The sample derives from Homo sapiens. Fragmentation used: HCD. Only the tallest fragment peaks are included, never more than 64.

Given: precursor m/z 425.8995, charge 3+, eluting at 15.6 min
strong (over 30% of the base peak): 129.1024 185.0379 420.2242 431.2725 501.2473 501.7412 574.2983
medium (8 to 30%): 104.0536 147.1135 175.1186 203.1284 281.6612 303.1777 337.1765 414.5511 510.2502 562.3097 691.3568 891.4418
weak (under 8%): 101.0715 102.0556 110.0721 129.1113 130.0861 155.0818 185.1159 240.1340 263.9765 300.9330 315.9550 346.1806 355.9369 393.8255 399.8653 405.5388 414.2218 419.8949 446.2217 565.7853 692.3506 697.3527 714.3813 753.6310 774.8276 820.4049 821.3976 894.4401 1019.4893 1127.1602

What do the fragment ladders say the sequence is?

Converting the precursor at m/z 425.8995 (3+) to neutral mass gives 1274.677 Da.

Start at 19.018 (water plus a proton) and follow the y series from the C-terminus:
y1 175.1186: +156.1008 = R
y2 303.1777: +128.0591 = Q
y3 431.2725: +128.0948 = K
y4 562.3097: +131.0372 = M
y5 691.3568: +129.0471 = E
y6 820.4049: +129.0481 = E
y7 891.4418: +71.0369 = A
y8 1019.4893: +128.0475 = Q
Whole peptide (MH+) minus the last y ion: 256.19 = possibly K + K

That gives [256.19 Da]QAEEMKQR; these steps do not settle the rest.

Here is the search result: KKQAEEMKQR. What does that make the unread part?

KK accounts for the 256.19 gap (calc. 256.190).
Its calculated mass is 1274.677 Da, and the precursor gives 1274.677.

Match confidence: 0.99
Matched peaks: 101.0715 -> imm(Q), 102.0556 -> imm(E), 104.0536 -> imm(M), 129.1024 -> b2²⁺, 175.1186 -> y1, 281.6612 -> y4²⁺, 303.1777 -> y2, 337.1765 -> y5-H2O²⁺, 346.1806 -> y5²⁺, 419.8949 -> precursor-H2O³⁺, 420.2242 -> precursor-NH3³⁺, 431.2725 -> y3, 446.2217 -> y7²⁺, 501.2473 -> y8-H2O²⁺, 501.7412 -> y8-NH3²⁺, 510.2502 -> y8²⁺, 562.3097 -> y4, 565.7853 -> y9-NH3²⁺, 574.2983 -> y9²⁺, 691.3568 -> y5, 697.3527 -> b6-NH3, 714.3813 -> b6, 820.4049 -> y6, 891.4418 -> y7, 1019.4893 -> y8